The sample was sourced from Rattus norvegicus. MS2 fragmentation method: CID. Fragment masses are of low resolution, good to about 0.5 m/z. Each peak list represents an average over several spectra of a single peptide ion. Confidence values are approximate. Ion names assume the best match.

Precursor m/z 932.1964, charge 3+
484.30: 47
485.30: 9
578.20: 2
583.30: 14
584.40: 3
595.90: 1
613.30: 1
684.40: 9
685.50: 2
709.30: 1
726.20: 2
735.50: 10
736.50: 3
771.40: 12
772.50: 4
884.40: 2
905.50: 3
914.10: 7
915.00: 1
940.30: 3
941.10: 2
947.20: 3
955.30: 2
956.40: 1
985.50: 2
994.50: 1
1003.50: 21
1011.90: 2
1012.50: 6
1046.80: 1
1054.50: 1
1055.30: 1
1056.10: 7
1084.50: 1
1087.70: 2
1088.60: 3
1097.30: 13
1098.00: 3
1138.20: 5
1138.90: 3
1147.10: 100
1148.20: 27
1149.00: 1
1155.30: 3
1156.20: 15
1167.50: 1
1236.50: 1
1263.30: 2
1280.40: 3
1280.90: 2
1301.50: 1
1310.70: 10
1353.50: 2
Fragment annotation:
484.30,y4+
583.30,y5+ +V
684.40,y6+ +T
771.40,y7+ +S
985.50,y9+ +TL
940.30,b9+
905.50,b17++
1012.50,b19++ +TL
1056.10,b20++ +S
1156.20,b22++ +TV
1310.70,b25++ +PLV
1003.50,b19-H2O++
1147.10,b22-H2O++
485.30,y4+ isotope
584.40,y5+ isotope
685.50,y6+ isotope
772.50,y7+ isotope
Shortlist: {"QNIASVLDVNLLGMIEVTLSTVPLVR": "99%"}
Modifications: none
Share of listed intensity explained: 69%
Bond coverage: 7 of 25
From protein: Retinol dehydrogenase 16 (Rdh16, P50170)